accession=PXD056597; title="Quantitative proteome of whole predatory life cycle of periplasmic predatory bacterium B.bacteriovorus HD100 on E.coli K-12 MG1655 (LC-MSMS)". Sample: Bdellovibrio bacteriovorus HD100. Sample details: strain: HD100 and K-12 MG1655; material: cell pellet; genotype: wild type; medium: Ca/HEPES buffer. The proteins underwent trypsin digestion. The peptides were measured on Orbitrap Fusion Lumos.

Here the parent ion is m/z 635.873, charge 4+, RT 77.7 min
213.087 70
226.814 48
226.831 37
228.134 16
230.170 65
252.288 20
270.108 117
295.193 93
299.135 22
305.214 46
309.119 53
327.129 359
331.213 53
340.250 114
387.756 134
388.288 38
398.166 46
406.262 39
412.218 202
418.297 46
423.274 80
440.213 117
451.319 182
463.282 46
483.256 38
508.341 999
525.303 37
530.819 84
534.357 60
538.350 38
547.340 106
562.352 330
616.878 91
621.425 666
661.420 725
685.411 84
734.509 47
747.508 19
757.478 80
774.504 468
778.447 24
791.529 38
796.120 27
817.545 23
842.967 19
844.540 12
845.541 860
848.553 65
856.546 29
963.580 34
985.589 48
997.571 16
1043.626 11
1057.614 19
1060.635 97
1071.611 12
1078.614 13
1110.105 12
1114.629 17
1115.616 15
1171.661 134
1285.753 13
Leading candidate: (tmtpro)-IEPIVEWHDK(tmtpro)FSK(tmtpro) (confidence 90%)
Modifications: a TMTpro tag on the N-terminus, a TMTpro tag on K10 and a TMTpro tag on K13
Explained intensity: 12%
Bond coverage: 9 of 12
Taxon: Bdellovibrio bacteriovorus
Measured neutral mass: 2539.463 Da
Labelled peaks: 305.214: cleaved tag, 418.297: b1, 451.319: y1, 538.350: y2, 547.340: b2, 616.878: y5++, 757.478: b4, 778.447: y7++, 842.967: y8++, 856.546: b5, 985.589: b6, 997.571: y11++, 1171.661: b7
Probably co-isolated: (tmtpro)-TGVVLAPDGGILGK(tmtpro), 3+, precursor 635.73. Ions: 463.282: b2, 508.341: y2, 562.352: b3, 621.425: y3, 661.420: b4, 734.509: y4, 774.504: b5, 791.529: y5, 845.541: b6, 848.553: y6, 963.580: y7, 1057.614: b8, 1060.635: y8